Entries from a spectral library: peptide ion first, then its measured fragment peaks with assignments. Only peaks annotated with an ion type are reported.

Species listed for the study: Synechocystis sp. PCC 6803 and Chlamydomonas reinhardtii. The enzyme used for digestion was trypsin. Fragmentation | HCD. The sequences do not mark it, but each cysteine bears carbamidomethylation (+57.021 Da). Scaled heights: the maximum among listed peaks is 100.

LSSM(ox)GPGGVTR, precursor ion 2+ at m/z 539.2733
173.129 13 a2
201.123 8 b2
270.145 16 b3-H2O
276.166 5 y2
395.696 7 y8 2+
586.330 51 y6
643.351 100 y7
726.387 9 y8-CH4SO
790.388 10 y8
813.419 13 y9-CH4SO
877.416 11 y9
900.452 8 y10-CH4SO
964.451 22 y10
Match confidence: 99%